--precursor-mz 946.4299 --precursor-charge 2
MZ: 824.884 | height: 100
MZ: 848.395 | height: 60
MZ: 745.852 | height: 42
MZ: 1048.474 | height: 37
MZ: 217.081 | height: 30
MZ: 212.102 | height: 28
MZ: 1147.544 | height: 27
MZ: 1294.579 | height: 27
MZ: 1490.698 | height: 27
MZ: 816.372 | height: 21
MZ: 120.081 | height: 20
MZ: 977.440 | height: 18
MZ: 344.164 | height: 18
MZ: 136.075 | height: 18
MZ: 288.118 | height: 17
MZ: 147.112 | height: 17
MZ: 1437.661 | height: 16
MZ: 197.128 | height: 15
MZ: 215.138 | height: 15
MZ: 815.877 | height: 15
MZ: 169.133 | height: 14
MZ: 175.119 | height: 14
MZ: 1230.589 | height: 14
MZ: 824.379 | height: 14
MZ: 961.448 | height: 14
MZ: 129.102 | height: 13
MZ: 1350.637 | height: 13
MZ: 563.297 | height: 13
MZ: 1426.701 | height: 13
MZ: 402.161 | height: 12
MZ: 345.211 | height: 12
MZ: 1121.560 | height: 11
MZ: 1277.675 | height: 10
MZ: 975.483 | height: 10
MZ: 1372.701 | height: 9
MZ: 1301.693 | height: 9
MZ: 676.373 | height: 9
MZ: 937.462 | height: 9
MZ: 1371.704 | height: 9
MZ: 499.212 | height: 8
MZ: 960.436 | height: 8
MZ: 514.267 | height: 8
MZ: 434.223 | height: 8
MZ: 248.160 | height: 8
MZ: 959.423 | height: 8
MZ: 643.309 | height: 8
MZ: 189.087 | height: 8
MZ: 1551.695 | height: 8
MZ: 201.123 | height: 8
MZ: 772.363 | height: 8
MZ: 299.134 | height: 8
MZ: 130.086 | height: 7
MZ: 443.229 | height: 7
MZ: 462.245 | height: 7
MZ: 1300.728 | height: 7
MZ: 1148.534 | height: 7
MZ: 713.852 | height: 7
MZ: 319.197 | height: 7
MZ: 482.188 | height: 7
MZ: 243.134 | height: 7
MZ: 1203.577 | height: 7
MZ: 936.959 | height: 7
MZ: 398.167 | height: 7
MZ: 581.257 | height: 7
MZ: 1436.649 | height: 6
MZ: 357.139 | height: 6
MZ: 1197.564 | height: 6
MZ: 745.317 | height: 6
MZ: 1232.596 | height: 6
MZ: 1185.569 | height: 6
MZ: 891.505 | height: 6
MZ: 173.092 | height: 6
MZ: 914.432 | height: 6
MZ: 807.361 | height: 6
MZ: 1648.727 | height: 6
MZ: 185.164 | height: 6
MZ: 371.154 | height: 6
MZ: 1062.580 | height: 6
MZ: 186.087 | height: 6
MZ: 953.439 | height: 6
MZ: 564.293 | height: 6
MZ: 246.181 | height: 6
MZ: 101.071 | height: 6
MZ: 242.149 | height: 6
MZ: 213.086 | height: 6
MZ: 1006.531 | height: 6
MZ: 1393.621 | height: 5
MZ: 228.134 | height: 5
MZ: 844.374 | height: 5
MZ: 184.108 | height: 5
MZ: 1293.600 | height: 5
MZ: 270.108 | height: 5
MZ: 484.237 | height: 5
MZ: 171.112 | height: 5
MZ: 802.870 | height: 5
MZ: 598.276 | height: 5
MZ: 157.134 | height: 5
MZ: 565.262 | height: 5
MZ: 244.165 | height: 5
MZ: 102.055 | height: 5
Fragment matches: 147.112 y1 | 248.160 y2 | 319.197 y3 | 434.223 y4 | 565.262 y5 | 848.395 y7 | 977.440 y8 | 1048.474 y9 | 1147.544 y10 | 1294.579 y11 | 1490.698 y13 | 745.852 y13^2 | 802.870 y14^2 | 217.081 b2 | 288.118 b3 | 402.161 b4 | 499.212 b5 | 598.276 b6 | 745.317 b7 | 129.102 y1-H2O | 130.086 y1-NH3 | 959.423 y8-H2O | 1426.701 y13-CH4SO | 713.852 y13-CH4SO^2 | 270.108 b3-H2O | 482.188 b5-NH3 | 581.257 b6-NH3 | 189.087 a2 | 914.432 precursor-CH4SO^2 | 344.164 internal PVM(ox) | 443.229 internal PVM(ox)V | 514.267 internal PVM(ox)VA | 643.309 internal PVM(ox)VAE | 102.055 immonium E
Best hit: SEANPVM(ox)VAEPWMDATK 0.99
PTMs: oxidation on M7 | Precursor mass error: -2.1 ppm | Share of listed intensity explained: 42% | Bonds covered: 14 of 16 | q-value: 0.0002 | Precursor neutral mass: 1890.845 Da

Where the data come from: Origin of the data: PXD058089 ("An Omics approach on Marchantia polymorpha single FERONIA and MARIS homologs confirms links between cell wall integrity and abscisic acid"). Species of origin: Marchantia polymorpha. Conditions of this sample: run type: fraction series; material: thallus with rhizoids; pooled conditions: Tak-1, Tak-2, Mpfer-1, Mpmri-1; extract: strong cation exchange fractionation; fraction: SCX fraction 5. The proteins underwent trypsin digestion. Spectra were recorded on Q Exactive Plus using HCD fragmentation.